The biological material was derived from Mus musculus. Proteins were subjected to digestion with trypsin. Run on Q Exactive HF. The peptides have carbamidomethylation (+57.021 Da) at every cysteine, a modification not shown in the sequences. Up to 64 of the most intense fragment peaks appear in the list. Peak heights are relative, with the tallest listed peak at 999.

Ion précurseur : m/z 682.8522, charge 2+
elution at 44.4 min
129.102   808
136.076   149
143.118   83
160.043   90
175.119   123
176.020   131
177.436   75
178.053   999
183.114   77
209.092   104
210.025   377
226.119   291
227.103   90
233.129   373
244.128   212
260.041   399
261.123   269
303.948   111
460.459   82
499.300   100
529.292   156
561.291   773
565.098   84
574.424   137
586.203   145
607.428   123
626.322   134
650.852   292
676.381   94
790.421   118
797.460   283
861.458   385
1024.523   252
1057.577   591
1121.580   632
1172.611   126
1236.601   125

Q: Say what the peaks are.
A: 136.076 imm(Y), 175.119 y1, 226.119 b2-H2O, 227.103 b2-NH3, 244.128 b2, 499.300 y4-CH4SO, 529.292 y9-CH4SO++, 561.291 y9++, 650.852 parent-CH4SO++, 676.381 y5, 790.421 y6, 797.460 y7-CH4SO, 861.458 y7, 1024.523 y8, 1057.577 y9-CH4SO, 1121.580 y9, 1172.611 y10-CH4SO, 1236.601 y10

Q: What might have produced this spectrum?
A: {"KDPYANLM(ox)LQR": "99%"}